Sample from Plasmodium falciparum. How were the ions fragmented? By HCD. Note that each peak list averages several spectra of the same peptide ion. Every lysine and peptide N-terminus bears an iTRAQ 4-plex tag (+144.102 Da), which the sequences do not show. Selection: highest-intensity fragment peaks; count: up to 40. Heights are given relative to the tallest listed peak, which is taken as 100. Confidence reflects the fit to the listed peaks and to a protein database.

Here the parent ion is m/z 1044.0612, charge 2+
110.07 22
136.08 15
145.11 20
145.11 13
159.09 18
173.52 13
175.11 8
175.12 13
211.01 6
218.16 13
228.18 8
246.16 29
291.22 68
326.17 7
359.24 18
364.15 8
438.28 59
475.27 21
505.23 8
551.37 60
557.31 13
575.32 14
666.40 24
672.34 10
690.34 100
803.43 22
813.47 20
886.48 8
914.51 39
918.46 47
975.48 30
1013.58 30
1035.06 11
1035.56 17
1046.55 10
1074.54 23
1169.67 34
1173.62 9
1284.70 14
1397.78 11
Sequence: TLDTDLDGVVTFDLFK (almost certain, 99%)
Calculated mass: 2086.1078 Da
Intensity explained: 83%
Bond coverage: 14 of 15
Peak identities:
110.07 22 ?
136.08 15 ?
145.11 20 intact tag
145.11 13 ?
159.09 18 ?
173.52 13 ?
175.11 8 ?
175.12 13 ?
211.01 6 ?
218.16 13 a1
228.18 8 ?
246.16 29 b1
291.22 68 y1
326.17 7 ?
359.24 18 b2
364.15 8 internal TFD
438.28 59 y2
475.27 21 ?
505.23 8 ?
551.37 60 y3
557.31 13 b4-H2O
575.32 14 b4
666.40 24 y4
672.34 10 b5-H2O
690.34 100 b5
803.43 22 b6
813.47 20 y5
886.48 8 ?
914.51 39 y6
918.46 47 b7
975.48 30 b8
1013.58 30 y7
1035.06 11 precursor-H2O^2+
1035.56 17 precursor-H2O^2+ isotope
1046.55 10 a9
1074.54 23 b9
1169.67 34 y9
1173.62 9 b10
1284.70 14 y10
1397.78 11 y11